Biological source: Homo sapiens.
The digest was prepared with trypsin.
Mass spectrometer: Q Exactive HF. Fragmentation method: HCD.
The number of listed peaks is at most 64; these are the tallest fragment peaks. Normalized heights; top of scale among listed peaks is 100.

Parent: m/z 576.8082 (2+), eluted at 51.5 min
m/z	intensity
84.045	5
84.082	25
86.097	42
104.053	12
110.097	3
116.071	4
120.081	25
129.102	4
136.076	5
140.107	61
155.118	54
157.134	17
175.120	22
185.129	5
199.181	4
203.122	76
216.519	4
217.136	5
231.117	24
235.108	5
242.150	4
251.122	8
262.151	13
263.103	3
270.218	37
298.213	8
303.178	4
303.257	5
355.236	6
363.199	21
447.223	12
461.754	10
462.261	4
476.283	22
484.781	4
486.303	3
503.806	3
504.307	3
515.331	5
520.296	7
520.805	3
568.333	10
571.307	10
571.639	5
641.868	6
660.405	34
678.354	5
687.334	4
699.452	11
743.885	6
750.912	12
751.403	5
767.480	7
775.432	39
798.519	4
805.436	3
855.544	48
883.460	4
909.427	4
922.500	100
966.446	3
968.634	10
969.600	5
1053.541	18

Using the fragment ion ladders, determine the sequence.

Since the precursor at m/z 576.8082 has charge 2+, its neutral mass is 1151.602 Da.

y ladder, read from the C-terminal end, beginning with water plus a proton (19.018):
y1 175.120: +156.102 = R
y2 262.151: +87.031 = S
y3 363.199: +101.048 = T
y4 476.283: +113.084 = L/I
y(n) 660.405: +184.122 = perhaps A + L/I (order unknown)
y(n) 775.432: +115.027 = D
y(n) 922.500: +147.068 = F
y(n) 1053.541: +131.041 = M
The last y ion falls 99.07 short of MH+, which corresponds to V

Sequence with mass gaps: VMFD[184.122]LTSR. Each L may be isoleucine.

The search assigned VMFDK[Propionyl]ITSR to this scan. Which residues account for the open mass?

184.122 Da is K[Propionyl], whose residues add up to 184.121.
Whole peptide: calculated 1151.601 Da, measured 1151.602.

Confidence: fairly high, 90%
Explained peaks: 175.12 y1, 262.15 y2, 363.20 y3, 476.28 y4, 660.41 y5, 775.43 y6, 922.50 y7, 461.75 y7++, 1053.54 y8, 231.12 b2, 203.12 a2, 235.11 int. FD-CO, 263.10 int. FD, 270.22 int. K[Propionyl]I-CO, 298.21 int. K[Propionyl]I, 447.22 int. FDK[Propionyl], 86.10 imm(L/I), 104.05 imm(M), 120.08 imm(F)